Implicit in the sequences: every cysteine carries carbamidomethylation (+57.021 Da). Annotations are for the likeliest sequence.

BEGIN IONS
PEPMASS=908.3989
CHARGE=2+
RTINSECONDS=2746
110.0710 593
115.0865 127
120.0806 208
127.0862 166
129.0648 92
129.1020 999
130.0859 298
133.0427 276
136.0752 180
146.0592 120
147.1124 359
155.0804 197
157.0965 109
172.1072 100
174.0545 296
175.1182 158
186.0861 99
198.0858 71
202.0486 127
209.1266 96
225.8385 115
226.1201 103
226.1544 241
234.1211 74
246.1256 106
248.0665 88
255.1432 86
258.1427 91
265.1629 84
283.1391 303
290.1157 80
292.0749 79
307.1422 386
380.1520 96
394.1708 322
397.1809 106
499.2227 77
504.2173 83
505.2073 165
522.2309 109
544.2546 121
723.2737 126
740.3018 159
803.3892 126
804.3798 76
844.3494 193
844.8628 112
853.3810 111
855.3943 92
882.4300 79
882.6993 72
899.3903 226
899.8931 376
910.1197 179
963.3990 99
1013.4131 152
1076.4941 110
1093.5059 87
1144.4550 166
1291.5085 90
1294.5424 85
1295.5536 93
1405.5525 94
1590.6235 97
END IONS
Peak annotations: y1+ 147.1124; y2+ 307.1422; y3+ 394.1708; y4+ 522.2309; y5+ 740.3018; y6+ 853.3810; y7+ 1013.4131; y8+ 1144.4550; y9+ 1291.5085; y10+ 1405.5525; y12+ 1590.6235; y13++ 844.3494; b2+ 226.1544; b7+ 803.3892; b8+ 963.3990; b9+ 1076.4941; b10+ 1294.5424; y1-H2O+ 129.1020; y1-NH3+ 130.0859; y2-NH3+ 290.1157; y4-H2O+ 504.2173; y4-NH3+ 505.2073; y5-NH3+ 723.2737; b2-NH3+ 209.1266; b3-H2O+ 265.1629; prec-H2O++ 899.3903; prec-NH3++ 899.8931; PG-CO internal 127.0862; PG internal 155.0804; GQ internal 186.0861; SC internal 248.0665; PGQ internal 283.1391; MC internal 292.0749; PGQN internal 397.1809; imm F 120.0806; imm C(cam) 133.0427; b10+ M+1 1295.5536
Potential peptides:
1. KPGQNFMCLW[Dioxidation]QSCK (probable)
Theoretical neutral mass: 1814.7902 Da
Precursor error: -3.8 ppm
Share of listed intensity explained: 67%
Cleavages seen: 12 of 13
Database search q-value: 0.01
From protein: AT-rich interactive domain-containing protein 2 (ARID2, Q68CP9)
Species: Homo sapiens
Precursor neutral mass: 1814.783 Da

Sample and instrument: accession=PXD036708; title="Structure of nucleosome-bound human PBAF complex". The sample material stems from Homo sapiens. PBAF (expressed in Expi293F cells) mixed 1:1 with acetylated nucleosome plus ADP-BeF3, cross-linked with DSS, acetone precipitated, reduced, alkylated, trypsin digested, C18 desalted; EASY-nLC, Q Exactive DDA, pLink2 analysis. Recorded for this sample: strain: Expi293F; material: purified recombinant PBAF complex bound to acetylated nucleosome; treatment: DSS cross-linking with ADP-BeF3. Peptides were generated by digestion with trypsin. Spectra were recorded on Q Exactive using HCD fragmentation.